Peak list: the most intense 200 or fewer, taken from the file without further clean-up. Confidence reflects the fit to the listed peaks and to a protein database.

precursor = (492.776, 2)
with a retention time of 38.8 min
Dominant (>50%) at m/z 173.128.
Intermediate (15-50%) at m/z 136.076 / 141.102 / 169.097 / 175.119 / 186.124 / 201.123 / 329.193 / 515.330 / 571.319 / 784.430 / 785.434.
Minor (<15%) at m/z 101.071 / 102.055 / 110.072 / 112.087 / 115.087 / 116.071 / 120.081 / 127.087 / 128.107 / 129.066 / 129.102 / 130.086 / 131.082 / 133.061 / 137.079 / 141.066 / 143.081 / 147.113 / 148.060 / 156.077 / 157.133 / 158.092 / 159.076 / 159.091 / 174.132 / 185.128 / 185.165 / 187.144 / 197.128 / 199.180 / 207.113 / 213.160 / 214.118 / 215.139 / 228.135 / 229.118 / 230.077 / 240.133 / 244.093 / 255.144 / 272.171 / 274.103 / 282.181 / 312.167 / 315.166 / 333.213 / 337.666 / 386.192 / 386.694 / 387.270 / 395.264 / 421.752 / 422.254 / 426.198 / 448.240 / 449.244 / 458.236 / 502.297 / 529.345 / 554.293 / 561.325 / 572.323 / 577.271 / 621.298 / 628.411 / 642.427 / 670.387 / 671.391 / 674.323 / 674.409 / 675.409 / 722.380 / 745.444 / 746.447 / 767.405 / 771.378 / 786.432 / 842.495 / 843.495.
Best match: SINVLEGPR [99%]
PTMs: none | Calculated mass: 983.5400 Da | Explained intensity: 50% | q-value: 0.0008 | Protein match: ANL06 (Synpcc7942_B2635, Q8KUW7) | Location: 137-145 | Residues the ladder does not order: S1-I2
Peak identities:
175.119  y1+
272.171  y2+
329.193  y3+
458.236  y4+
571.319  y5+
670.387  y6+
784.430  y7+
201.123  b2+
315.166  b3+
158.092  y1-NH3+
255.144  y2-NH3+
312.167  y3-NH3+
554.293  y5-NH3+
767.405  y7-NH3+
173.128  a2+
185.165  internal VL-CO
186.124  internal NV-CO
213.160  internal VL
214.118  internal NV
228.135  internal IN
102.055  imm. E
112.087  imm. R-NH3
174.132  a2+ M+1
572.323  y5+ M+1
671.391  y6+ M+1
785.434  y7+ M+1
786.432  y7+ M+2

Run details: The sample comes from Synechococcus elongatus PCC 7942 = FACHB-805. Conditions of this sample: strain: PCC 7942; material: isolated thylakoid membranes; genotype: wild type; medium: BG11; treatment: growth light (40 µmol photons m-2 s-1); time: 14 days. Enzyme: trypsin. Data were collected on Q Exactive.